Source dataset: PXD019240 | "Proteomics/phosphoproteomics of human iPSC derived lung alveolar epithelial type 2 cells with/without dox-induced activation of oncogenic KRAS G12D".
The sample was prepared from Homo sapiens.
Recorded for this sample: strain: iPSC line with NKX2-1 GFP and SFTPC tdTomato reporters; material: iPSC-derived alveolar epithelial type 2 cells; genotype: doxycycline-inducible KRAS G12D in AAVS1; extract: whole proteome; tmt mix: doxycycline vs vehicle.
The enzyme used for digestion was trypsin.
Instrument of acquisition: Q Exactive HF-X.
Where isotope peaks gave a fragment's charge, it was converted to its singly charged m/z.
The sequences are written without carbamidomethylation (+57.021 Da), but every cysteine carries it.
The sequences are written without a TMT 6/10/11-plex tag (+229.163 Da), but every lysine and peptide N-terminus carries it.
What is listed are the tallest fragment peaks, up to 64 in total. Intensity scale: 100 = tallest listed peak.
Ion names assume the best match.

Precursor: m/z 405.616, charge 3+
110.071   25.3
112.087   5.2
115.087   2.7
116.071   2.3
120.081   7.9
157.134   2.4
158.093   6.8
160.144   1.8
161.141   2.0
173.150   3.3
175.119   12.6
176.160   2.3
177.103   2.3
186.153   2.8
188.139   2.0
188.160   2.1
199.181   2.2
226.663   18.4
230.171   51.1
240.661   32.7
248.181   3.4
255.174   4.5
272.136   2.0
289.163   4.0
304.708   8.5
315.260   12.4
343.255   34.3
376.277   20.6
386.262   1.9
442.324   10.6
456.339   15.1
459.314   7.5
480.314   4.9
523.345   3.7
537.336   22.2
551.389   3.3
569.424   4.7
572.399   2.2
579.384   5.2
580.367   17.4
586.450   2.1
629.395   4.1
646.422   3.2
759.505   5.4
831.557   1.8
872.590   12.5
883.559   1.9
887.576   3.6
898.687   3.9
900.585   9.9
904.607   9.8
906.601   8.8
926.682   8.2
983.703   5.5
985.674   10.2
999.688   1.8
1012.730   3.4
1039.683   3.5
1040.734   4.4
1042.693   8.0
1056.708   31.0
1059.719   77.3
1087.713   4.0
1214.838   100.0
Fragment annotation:
  112.087 imm R-NH3
  158.093 y1-NH3
  175.119 y1
  230.171 intact tag
  272.136 y3-NH3
  289.163 y3
  315.260 a1
  343.255 b1
  456.339 b2
  569.424 b3
  629.395 y4-NH3
  646.422 y4
  759.505 y5
  872.590 y6
  898.687 a4
  926.682 b4
  983.703 b5
  1012.730 a6
  1040.734 b6
  1214.838 precursor
Best hit: LLIKGGR
Confidence: confident, 99%
Mods: only the fixed ones; Molecular formula: C50[13C]8H105N13[15N]2O12; Explained intensity: 43%; Bond coverage: 6 of 6; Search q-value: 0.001; Order not fixed by the main ion series: none